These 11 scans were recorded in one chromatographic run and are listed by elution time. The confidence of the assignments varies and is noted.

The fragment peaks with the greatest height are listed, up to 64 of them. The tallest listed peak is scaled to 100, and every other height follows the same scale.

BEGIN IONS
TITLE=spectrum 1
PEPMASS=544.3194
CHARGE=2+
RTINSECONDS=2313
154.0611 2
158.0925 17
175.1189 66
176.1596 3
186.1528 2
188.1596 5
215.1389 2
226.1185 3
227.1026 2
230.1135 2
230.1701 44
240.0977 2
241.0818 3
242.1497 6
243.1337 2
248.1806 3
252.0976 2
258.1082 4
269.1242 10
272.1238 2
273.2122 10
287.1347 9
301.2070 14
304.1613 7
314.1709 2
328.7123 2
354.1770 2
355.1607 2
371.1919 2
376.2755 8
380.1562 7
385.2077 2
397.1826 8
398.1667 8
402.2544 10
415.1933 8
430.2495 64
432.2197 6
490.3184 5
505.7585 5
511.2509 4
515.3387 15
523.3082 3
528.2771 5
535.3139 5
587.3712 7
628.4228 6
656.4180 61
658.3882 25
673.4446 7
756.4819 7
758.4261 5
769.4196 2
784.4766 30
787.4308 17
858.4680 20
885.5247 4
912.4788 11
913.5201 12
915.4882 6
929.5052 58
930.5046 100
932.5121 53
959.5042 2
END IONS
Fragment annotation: y1 +R = 175.1189; y2 +E = 304.1613; y3 +Q = 432.2197; y5 +IL = 658.3882; y6 +E = 787.4308; b1 +(+229.16)-A = 301.2070; b2 +E = 430.2495; b4 +IL = 656.4180; b5 +Q = 784.4766; b6 +E = 913.5201; y1-NH3 = 158.0925; y2-NH3 = 287.1347; y3-NH3 = 415.1933; y4-NH3 = 528.2771; y6-H2O = 769.4196; a1 = 273.2122; a2 = 402.2544; a3 = 515.3387; a4 = 628.4228; a5 = 756.4819; a6 = 885.5247; parent-H2O 2+ = 535.3139; internal EI-CO = 215.1389; internal QE-CO = 230.1135; internal QE-H2O = 240.0977; internal LQ = 242.1497; internal EI = 243.1337; internal QE = 258.1082; internal LQE = 371.1919; cleaved tag = 230.1701
Plausible peptides: {"(+229.16)-AEILQER": 0.60}

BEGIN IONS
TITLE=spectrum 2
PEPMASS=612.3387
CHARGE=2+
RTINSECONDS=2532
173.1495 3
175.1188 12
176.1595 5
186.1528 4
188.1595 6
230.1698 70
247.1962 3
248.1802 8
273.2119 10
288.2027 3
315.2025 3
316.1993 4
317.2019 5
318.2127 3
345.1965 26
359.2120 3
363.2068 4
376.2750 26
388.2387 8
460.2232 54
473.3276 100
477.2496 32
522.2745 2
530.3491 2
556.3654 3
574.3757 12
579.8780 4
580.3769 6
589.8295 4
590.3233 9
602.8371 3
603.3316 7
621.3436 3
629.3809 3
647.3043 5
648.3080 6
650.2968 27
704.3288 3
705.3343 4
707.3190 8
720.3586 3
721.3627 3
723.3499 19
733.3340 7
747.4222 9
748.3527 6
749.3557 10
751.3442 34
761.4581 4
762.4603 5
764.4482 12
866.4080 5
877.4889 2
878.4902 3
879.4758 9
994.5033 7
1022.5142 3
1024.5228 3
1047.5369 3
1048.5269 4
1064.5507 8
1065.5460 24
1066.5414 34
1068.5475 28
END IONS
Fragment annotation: none made
Plausible peptides: no confident match

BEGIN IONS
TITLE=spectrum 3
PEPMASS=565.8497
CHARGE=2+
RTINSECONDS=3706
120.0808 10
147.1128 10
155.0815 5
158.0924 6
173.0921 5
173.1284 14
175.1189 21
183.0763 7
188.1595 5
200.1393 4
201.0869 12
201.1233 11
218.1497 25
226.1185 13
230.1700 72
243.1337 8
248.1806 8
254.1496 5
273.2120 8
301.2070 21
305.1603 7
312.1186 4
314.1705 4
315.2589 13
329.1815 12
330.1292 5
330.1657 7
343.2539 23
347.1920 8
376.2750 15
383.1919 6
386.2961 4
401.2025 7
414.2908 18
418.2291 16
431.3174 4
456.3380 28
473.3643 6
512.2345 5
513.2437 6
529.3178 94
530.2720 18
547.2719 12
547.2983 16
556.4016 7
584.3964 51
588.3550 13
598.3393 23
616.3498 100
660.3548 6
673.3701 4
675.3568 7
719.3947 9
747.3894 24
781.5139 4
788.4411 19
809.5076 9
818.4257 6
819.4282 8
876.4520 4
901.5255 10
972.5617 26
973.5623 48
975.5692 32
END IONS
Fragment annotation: y1 +R = 175.1189; y4 +PQF = 547.2983; y5 +Q = 675.3568; y6 +L = 788.4411; b1 +(+229.16)-L = 343.2539; b2 +L = 456.3380; b3 +Q = 584.3964; b5 +PQ = 809.5076; y1-NH3 = 158.0924; y2-NH3 = 305.1603; y4-NH3 = 530.2720; a1 = 315.2589; a3 = 556.4016; a5 = 781.5139; immonium F = 120.0808; cleaved tag = 230.1700
Plausible peptides: {"(+229.16)-LLQPQFR": 0.85}

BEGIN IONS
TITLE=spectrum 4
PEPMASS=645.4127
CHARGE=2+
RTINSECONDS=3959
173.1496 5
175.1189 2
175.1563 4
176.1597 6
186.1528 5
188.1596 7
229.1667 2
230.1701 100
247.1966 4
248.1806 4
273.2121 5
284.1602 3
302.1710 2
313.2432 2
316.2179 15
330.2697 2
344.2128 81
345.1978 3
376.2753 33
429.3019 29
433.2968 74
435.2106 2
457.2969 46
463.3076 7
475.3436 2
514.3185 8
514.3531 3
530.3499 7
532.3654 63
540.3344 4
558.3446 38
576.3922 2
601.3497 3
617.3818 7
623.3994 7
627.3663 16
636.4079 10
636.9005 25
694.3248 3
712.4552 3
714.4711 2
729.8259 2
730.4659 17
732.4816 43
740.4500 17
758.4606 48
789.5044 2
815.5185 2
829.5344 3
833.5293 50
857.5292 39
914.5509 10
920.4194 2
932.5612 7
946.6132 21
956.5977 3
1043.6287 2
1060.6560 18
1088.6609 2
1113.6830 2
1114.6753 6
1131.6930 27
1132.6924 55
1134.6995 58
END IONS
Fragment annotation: y1 +K(+229.16) = 376.2753; y2 +G = 433.2968; y3 +V = 532.3654; y5 +SI = 732.4816; y6 +T = 833.5293; y7 +L = 946.6132; b1 +(+229.16)-N = 344.2128; b2 +L = 457.2969; b3 +T = 558.3446; b5 +SI = 758.4606; b6 +V = 857.5292; b7 +G = 914.5509; y3-H2O = 514.3531; y5-H2O = 714.4711; y6-H2O = 815.5185; b3-H2O = 540.3344; b4-H2O = 627.3663; b5-H2O = 740.4500; a1 = 316.2179; a2 = 429.3019; a3 = 530.3499; a5 = 730.4659; a6 = 829.5344; parent-H2O 2+ = 636.4079; parent-NH3 2+ = 636.9005; internal LTS-H2O = 284.1602; internal LTS = 302.1710; cleaved tag = 230.1701
Plausible peptides: {"(+229.16)-NLTSIVGK(+229.16)": 0.65, "(+229.16)-NITSLVGK(+229.16)": 0.20}
Mass alone cannot separate the I and L versions.

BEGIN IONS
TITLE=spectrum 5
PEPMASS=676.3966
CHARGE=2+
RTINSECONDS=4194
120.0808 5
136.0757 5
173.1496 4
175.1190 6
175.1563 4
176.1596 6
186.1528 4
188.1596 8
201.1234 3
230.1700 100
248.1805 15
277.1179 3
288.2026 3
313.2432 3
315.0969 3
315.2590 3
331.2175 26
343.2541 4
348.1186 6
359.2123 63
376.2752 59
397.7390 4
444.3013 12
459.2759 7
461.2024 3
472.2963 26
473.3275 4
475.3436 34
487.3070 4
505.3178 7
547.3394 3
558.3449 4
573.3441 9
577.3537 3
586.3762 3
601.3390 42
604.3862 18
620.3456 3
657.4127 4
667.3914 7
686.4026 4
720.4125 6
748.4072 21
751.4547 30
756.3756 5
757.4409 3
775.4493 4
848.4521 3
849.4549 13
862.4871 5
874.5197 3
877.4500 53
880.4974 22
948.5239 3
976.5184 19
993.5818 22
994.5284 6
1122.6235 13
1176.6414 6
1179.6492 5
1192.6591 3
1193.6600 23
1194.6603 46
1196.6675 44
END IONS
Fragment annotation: y1 +K(+229.16) = 376.2752; y2 +V = 475.3436; y3 +E = 604.3862; y4 +F = 751.4547; y5 +E = 880.4974; y6 +I = 993.5818; b1 +(+229.16)-E = 359.2123; b2 +I = 472.2963; b3 +E = 601.3390; b4 +F = 748.4072; b5 +E = 877.4500; b6 +V = 976.5184; y3-H2O = 586.3762; y5-H2O = 862.4871; a1 = 331.2175; a2 = 444.3013; a3 = 573.3441; a4 = 720.4125; a5 = 849.4549; a6 = 948.5239; parent-H2O 2+ = 667.3914; internal EF = 277.1179; immonium F = 120.0808; cleaved tag = 230.1700
Plausible peptides: {"(+229.16)-EIEFEVK(+229.16)": 0.95}

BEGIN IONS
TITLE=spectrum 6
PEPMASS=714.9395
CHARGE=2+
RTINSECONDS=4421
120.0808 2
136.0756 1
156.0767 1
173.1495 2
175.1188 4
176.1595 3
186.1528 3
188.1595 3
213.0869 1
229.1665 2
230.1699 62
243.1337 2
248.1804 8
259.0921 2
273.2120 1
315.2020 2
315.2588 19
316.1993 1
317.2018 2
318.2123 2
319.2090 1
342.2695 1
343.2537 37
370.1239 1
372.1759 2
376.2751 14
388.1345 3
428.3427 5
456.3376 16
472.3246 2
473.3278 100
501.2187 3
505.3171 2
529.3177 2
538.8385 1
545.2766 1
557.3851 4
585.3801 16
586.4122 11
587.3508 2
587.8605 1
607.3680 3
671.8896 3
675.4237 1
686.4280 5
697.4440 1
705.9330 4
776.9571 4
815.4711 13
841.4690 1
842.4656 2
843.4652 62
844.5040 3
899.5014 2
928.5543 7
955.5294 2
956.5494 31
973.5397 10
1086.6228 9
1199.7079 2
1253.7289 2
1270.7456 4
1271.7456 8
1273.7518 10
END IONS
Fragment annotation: y1 +K(+229.16) = 376.2751; y2 +P = 473.3278; y3 +I = 586.4122; y5 +EE = 844.5040; y6 +E = 973.5397; y7 +I = 1086.6228; b1 +(+229.16)-L = 343.2537; b2 +I = 456.3376; b3 +E = 585.3801; b5 +EE = 843.4652; b6 +I = 956.5494; y4-H2O = 697.4440; y6-H2O = 955.5294; a1 = 315.2588; a2 = 428.3427; a3 = 557.3851; a5 = 815.4711; a6 = 928.5543; parent-H2O 2+ = 705.9330; internal IE = 243.1337; internal EE = 259.0921; internal EEE-H2O = 370.1239; internal IEE = 372.1759; internal EEE = 388.1345; internal IEEE = 501.2187; cleaved tag = 230.1699
Plausible peptides: {"(+229.16)-LIEEEIPK(+229.16)": 0.85}

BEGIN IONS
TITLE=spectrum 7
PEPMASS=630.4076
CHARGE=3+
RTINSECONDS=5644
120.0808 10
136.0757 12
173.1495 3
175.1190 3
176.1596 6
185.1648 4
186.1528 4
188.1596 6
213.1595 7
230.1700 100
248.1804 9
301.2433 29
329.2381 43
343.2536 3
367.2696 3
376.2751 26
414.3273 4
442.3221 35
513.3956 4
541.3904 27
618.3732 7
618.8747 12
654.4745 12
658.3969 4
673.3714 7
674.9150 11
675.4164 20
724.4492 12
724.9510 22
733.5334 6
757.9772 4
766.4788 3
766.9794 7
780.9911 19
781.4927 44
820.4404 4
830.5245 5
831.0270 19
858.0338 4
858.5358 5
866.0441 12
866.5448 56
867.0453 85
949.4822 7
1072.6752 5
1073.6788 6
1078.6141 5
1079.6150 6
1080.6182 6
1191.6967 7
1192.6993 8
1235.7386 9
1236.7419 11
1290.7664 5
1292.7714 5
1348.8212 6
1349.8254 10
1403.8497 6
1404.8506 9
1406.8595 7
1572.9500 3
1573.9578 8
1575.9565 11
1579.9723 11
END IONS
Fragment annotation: none made
Plausible peptides: not identified

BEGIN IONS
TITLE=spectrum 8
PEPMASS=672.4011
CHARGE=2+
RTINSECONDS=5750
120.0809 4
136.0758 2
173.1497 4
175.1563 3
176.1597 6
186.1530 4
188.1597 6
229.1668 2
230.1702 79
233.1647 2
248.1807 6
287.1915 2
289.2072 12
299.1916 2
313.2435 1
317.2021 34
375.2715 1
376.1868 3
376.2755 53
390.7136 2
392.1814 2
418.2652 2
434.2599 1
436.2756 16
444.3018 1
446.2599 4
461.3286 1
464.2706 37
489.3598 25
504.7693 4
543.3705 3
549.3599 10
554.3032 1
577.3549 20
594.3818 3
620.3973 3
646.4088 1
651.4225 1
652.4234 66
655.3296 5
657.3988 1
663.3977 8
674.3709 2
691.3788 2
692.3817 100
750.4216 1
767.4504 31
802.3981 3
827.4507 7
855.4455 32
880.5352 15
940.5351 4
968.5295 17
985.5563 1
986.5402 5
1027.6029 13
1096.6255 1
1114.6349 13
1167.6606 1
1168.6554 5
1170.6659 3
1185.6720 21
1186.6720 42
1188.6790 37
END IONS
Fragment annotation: y1 +K(+229.16) = 376.2755; y2 +L = 489.3598; y3 +Y = 652.4234; y4 +D = 767.4504; y5 +I = 880.5352; y6 +F = 1027.6029; b1 +(+229.16)-S = 317.2021; b2 +F = 464.2706; b3 +I = 577.3549; b4 +D = 692.3817; b5 +Y = 855.4455; b6 +L = 968.5295; y4-NH3 = 750.4216; b2-H2O = 446.2599; b4-H2O = 674.3709; a1 = 289.2072; a2 = 436.2756; a3 = 549.3599; a5 = 827.4507; a6 = 940.5351; parent-H2O 2+ = 663.3977; internal FID = 376.1868; internal IDY = 392.1814; immonium F = 120.0809; immonium Y = 136.0758; cleaved tag = 230.1702
Plausible peptides: {"(+229.16)-SFIDYLK(+229.16)": 0.95}

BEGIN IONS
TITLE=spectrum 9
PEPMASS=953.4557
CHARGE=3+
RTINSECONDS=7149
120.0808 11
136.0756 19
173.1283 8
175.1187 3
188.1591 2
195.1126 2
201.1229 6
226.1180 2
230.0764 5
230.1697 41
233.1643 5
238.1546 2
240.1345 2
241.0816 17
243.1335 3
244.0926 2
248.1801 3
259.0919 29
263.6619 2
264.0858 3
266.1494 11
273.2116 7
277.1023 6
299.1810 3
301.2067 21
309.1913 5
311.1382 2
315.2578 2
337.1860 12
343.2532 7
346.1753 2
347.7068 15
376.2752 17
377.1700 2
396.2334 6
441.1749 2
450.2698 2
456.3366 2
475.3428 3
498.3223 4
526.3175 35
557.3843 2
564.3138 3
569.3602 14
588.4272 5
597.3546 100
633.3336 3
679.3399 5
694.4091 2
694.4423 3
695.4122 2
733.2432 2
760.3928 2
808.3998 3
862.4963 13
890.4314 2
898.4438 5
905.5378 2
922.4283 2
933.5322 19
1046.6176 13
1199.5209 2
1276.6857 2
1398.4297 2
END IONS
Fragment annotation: y2 +EE = 277.1023; b1 +(+229.16)-A = 301.2067; b3 +PQ = 526.3175; b4 +A = 597.3546; b5 +P = 694.4091; b7 +PA = 862.4963; b8 +A = 933.5322; b9 +I = 1046.6176; y2-H2O = 259.0919; a1 = 273.2116; a3 = 498.3223; a4 = 569.3602; a8 = 905.5378; internal SI-CO = 173.1283; internal PP = 195.1126; internal SI = 201.1229; internal PQ = 226.1180; internal ND = 230.0764; internal PAA = 240.1345; internal IE = 243.1335; internal NE = 244.0926; internal APP = 266.1494; internal YF = 311.1382; internal APPA = 337.1860; internal NYY = 441.1749; internal PPAAI = 450.2698; internal PPAAIN = 564.3138; immonium F = 120.0808; immonium Y = 136.0756; cleaved tag = 230.1697
Plausible peptides: {"(+229.16)-APQAPPAAINDNENYYFLYSIEE": 0.90}

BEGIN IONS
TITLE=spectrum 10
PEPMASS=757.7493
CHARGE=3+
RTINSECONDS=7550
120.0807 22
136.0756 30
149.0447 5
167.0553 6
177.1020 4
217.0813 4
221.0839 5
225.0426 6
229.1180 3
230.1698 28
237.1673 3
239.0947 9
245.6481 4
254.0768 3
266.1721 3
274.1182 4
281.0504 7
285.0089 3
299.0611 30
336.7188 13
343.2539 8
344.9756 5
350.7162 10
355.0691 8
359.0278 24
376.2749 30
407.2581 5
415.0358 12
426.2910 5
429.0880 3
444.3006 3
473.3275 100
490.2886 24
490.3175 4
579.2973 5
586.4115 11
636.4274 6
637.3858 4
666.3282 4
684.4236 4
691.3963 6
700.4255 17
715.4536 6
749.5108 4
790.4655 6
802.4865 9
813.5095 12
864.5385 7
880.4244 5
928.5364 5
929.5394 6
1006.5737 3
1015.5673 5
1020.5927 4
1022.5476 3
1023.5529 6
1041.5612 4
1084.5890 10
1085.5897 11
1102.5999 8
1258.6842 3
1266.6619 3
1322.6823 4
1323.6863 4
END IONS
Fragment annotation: y1 +K(+229.16) = 376.2749; y2 +P = 473.3275; y2 2+ = 237.1673; y3 +L = 586.4115; y4 +E = 715.4536; y5 +S = 802.4865; y7 +GF = 1006.5737; b1 +(+229.16)-L = 343.2539; b2 +M(+15.99) = 490.2886; b4 +PL = 700.4255; b5 +I = 813.5095; b6 +D = 928.5364; b7 +S = 1015.5673; b8 +S = 1102.5999; b10 +YG = 1322.6823; b2-CH4SO = 426.2910; b4-CH4SO = 636.4274; b5-CH4SO = 749.5108; b6-CH4SO = 864.5385; b8-H2O = 1084.5890; b10-CH4SO = 1258.6842; internal SE = 217.0813; internal ID = 229.1180; immonium F = 120.0807; immonium Y = 136.0756; cleaved tag = 230.1698; b8-H2O isotope = 1085.5897; b10 isotope = 1323.6863
Plausible peptides: {"(+229.16)-LM(+15.99)PLIDSSYGFSELPK(+229.16)": 0.99}

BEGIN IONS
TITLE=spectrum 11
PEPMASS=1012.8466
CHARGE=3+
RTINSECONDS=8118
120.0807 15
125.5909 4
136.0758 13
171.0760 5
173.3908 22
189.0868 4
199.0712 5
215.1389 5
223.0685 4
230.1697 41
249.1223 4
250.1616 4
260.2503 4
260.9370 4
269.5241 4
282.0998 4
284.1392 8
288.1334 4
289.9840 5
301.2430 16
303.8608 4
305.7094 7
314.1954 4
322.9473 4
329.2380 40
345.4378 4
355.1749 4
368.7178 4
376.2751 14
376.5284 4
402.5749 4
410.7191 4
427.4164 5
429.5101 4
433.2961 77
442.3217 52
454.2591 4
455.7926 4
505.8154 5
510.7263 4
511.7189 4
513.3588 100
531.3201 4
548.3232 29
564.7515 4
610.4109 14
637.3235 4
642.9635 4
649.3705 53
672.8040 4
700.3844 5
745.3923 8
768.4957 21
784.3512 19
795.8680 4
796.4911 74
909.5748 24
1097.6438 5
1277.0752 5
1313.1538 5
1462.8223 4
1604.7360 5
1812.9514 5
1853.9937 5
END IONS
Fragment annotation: y1 +K[+229.1629] = 376.2751; y2 +G = 433.2961; y3 +D = 548.3232; y4 +T = 649.3705; b1 +[+229.1629]-V = 329.2380; b2 +I = 442.3217; b3 +A = 513.3588; b4 +P = 610.4109; b5 +W = 796.4911; b6 +I = 909.5748; b8 +TS = 1097.6438; a1 = 301.2430; a5 = 768.4957; internal TS-H2O = 171.0760; internal TS = 189.0868; internal IT = 215.1389; internal TF = 249.1223; internal PW = 284.1392; internal APW = 355.1749; immonium F = 120.0807; immonium Y = 136.0758; cleaved tag = 230.1697
Plausible peptides: {"[+229.1629]-VIAPWITSESCTLSGTFYVCTDGK[+229.1629]": 0.90}

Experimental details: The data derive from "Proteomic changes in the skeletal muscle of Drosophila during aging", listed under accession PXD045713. Sampled organism(s): Drosophila melanogaster. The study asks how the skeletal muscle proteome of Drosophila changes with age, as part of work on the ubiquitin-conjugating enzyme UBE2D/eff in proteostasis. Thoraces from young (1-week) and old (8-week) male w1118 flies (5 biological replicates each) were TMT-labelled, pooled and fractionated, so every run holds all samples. Sample details: run type: fraction series; strain: w1118; material: thorax (skeletal muscle), male; mixed conditions: age 1 week and 8 weeks; fraction: 10. Protein digestion was performed with trypsin. Recorded with HCD fragmentation (instrument: Orbitrap Fusion).